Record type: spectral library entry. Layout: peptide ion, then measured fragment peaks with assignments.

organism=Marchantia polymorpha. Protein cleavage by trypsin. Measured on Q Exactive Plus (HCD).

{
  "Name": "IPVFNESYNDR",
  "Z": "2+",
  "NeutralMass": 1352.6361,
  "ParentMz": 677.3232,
  "peakList": {"101.07": 11, "102.06": [11, "imm(E)"], "110.07": 24, "120.08": [25, "imm(F)"], "129.10": 38, "130.09": 10, "136.08": [55, "imm(Y)"], "147.11": 18, "157.13": 13, "169.13": [49, "internal PV-CO"], "173.13": 11, "175.12": [52, "y1"], "183.15": [27, "a2"], "185.13": 9, "197.13": [51, "internal PV"], "201.12": 10, "204.13": 11, "211.14": [51, "b2"], "265.12": 11, "304.16": 10, "310.21": [13, "b3"], "344.20": [20, "internal PVF"], "544.76": 14, "564.31": 13, "612.27": [10, "y10-NH3++"], "620.78": [81, "y10++"], "635.35": 10, "642.35": 17, "654.28": [20, "y5"], "655.29": 12, "771.39": 12, "783.32": [18, "y6"], "877.44": 21, "884.48": 14, "897.37": [50, "y7"], "1006.49": 22, "1044.43": [100, "y8"], "1143.50": [52, "y9"], "1169.55": 14, "1240.55": [24, "y10"]}
}
Confidence in the match: very strong